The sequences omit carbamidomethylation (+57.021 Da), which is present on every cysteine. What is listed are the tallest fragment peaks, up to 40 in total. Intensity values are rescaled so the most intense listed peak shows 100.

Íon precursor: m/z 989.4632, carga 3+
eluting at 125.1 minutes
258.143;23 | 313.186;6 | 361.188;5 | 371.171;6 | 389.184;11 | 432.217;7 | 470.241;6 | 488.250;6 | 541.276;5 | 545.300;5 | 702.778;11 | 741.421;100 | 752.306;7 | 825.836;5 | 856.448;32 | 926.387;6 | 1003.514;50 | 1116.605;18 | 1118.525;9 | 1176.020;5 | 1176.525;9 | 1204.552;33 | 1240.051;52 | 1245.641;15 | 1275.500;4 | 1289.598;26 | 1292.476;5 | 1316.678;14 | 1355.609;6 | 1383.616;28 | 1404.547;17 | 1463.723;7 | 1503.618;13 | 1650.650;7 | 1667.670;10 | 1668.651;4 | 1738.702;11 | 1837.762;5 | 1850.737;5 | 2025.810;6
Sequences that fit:
1. TVGMVAGDEETYEVFAELFDPVIQER with a sodium ion in place of a proton (+21.982 Da); the site is not settled, probability 0.90
Measured neutral mass: 2965.368 Da
Explained peaks: 432.22 = y3; 545.30 = y4; 741.42 = y6; 856.45 = y7; 1003.51 = y8; 1116.61 = y9; 1245.64 = y10; 1316.68 = y11; 1463.72 = y12; 1118.53 = y18++; 1176.02 = y19++; 1204.55 = y20++; 1240.05 = y21++; 1289.60 = y22++; 1383.62 = y24++; 258.14 = b3; 389.18 = b4; 488.25 = b5; 1275.50 = b12; 1404.55 = b13; 1503.62 = b14; 1850.74 = b17; 371.17 = b4-H2O; 470.24 = b5-H2O; 541.28 = b6-H2O; 361.19 = a4; 1176.53 = y19++ M+1

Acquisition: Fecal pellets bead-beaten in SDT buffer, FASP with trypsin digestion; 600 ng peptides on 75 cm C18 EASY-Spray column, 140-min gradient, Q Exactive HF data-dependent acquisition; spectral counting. Enzymatic digestion was performed using trypsin. These are HCD spectra acquired on Q Exactive HF.